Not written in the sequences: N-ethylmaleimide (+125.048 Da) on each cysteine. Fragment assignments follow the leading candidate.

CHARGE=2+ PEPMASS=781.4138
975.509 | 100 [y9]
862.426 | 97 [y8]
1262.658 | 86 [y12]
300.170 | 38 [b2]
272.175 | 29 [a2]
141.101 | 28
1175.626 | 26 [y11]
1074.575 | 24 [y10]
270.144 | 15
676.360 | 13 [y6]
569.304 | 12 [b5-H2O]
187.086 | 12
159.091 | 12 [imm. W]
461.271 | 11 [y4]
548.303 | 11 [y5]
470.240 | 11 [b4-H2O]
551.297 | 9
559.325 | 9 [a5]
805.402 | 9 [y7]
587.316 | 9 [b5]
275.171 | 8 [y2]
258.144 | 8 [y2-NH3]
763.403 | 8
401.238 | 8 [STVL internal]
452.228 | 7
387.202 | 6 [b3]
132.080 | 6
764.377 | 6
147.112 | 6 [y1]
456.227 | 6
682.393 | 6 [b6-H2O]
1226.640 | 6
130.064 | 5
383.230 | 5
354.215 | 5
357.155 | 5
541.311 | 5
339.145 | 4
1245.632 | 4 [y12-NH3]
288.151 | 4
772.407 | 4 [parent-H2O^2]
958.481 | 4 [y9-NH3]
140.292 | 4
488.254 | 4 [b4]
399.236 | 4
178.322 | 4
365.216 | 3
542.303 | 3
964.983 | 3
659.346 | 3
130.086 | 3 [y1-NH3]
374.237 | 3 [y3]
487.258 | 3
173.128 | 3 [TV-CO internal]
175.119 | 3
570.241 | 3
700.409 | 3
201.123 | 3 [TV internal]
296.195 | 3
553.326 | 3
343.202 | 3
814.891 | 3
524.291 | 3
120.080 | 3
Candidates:
* LWSTVLGEQSSVQK (prob. 99%)
Error: -1.1 ppm
Intensity explained: 75%
Backbone bonds with an ion: 12 of 13
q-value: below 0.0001
Precursor neutral mass: 1560.813 Da
Order not shown by the fragments: L1-W2

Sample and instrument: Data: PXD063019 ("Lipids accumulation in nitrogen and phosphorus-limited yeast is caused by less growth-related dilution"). Organisms in this study: Yarrowia lipolytica and Rhodotorula toruloides. The sample: strain: IFO0880; material: cells; method: label-free data-dependent acquisition, Orbitrap Fusion Lumos. The protein sample was treated with trypsin for digestion. Spectra were acquired by HCD fragmentation.